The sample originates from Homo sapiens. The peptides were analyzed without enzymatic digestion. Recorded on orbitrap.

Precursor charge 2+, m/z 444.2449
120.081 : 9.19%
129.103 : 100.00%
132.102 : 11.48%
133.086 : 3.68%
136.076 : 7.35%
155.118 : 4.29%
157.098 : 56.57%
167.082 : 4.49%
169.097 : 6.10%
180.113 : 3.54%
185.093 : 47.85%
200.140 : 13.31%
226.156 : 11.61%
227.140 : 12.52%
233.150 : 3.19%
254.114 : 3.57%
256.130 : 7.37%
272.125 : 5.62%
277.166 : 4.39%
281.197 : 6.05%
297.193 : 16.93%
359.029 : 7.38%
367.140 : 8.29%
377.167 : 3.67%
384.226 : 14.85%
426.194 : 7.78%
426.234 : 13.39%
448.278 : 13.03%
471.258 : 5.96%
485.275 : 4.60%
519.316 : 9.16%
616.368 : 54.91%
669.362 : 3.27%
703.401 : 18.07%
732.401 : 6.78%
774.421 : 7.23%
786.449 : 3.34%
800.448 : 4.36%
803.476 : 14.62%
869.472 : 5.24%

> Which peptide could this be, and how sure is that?
1) SPSPAKSTL (confidence 99%)

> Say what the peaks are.
y1 +L at 132.102 | y2 +T at 233.150 | y4 +KS at 448.278 | y5 +A at 519.316 | y6 +P at 616.368 | y7 +S at 703.401 | y8 +P at 800.448 | b2 +SP at 185.093 | b3 +S at 272.125 | b2-H2O at 167.082 | b3-H2O at 254.114 | a2 at 157.098 | int PA at 169.097 | int AK at 200.140 | int SPA at 256.130 | int PAK at 297.193 | int SPAK at 384.226 | int PAKST at 485.275

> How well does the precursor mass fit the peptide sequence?
With a calculated m/z of 444.2453, the error comes to -0.8 ppm.